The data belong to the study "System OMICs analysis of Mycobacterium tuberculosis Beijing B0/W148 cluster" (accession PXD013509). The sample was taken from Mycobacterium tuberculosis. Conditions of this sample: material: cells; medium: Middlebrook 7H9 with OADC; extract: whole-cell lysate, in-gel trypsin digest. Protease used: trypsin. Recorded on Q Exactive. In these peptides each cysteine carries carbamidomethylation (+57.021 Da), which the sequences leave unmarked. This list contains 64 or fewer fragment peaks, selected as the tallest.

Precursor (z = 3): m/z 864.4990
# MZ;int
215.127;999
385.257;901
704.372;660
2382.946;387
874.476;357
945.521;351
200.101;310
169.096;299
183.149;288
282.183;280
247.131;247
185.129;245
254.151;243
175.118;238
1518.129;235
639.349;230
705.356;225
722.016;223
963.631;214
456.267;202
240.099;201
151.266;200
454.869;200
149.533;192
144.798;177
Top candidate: LSPLLAESLSGLAPALIAVAGFDPLR - 0.60
Neutral mass: 2590.475 Da
Fragment ions: 175.12 [y1], 282.18 [int LAP], 385.26 [y3], 704.37 [y6], 874.48 [y8], 945.52 [y9]